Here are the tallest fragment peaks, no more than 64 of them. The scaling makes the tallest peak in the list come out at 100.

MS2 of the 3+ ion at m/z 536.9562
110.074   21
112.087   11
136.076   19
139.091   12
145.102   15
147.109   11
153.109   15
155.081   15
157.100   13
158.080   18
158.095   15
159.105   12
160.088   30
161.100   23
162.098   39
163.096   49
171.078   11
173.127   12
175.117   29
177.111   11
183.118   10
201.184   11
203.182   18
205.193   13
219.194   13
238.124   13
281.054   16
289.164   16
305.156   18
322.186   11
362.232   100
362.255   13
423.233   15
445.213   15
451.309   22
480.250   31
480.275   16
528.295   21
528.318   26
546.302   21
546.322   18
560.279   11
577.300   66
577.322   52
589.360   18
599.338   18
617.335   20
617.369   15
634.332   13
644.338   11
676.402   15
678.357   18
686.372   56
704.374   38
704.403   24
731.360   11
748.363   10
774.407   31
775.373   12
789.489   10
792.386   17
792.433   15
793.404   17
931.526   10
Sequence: (itraq8)-GPSASLNTPGTFR, almost certain
Matched intensity: 38% | Backbone bonds with an ion: 9 of 12 | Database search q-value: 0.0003 | Protein match: NUDE domain-containing protein (NDE1, A0ABI7XQE3) | Protein positions: 221-233 | Organism: Felis catus
Fragment assignments:
imm(R-NH3) 112.087
y1-NH3 158.095
y1 175.117
y5 2+ 289.164
y2-NH3 305.156
y2 322.186
b1 362.232
y3 423.233
y4 480.250
b3-H2O 528.318
b3 546.322
y5-NH3 560.279
y5 577.300
b4-H2O 599.338
y6 678.357
b5-H2O 686.372
y7-NH3 775.373
y7 792.386
b7 931.526

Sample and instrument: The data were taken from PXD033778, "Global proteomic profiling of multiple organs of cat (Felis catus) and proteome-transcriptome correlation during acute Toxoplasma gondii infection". The biological source of the sample is Felis catus. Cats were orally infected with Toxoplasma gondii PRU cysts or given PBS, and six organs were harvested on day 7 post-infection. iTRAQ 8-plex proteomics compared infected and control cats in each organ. Digestion of the proteins employed trypsin. MS instrument: TripleTOF 5600.